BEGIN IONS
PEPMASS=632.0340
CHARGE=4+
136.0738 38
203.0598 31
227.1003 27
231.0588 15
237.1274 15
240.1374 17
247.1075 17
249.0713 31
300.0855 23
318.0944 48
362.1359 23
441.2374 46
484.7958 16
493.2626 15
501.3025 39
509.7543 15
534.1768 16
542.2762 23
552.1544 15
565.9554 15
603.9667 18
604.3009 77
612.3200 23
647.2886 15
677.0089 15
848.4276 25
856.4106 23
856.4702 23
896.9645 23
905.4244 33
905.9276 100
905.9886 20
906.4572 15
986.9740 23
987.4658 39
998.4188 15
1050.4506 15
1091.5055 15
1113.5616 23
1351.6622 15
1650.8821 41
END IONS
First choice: RFHTLSGGKPQ[Deamidated]VEGAEDYTDSDD - 35%
Neutral mass: 2524.107 Da
Ions assigned: 136.0738: imm(Y); 227.1003: internal PQ[Deamidated]; 231.0588: y2-18; 249.0713: y2; 318.0944: y3-18; 441.2374: b3; 534.1768: y5-18; 542.2762: b4; 565.9554: b16^3; 604.3009: b17^3; 848.4276: b16^2; 905.9276: b17^2; 987.4658: b18^2

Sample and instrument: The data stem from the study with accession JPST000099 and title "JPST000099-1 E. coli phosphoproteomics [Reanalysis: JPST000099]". The sample under study is from Escherichia coli. Experimental condition: extract: phosphopeptide enrichment. The proteins were cleaved with trypsin. Instrument for these spectra: TripleTOF 5600.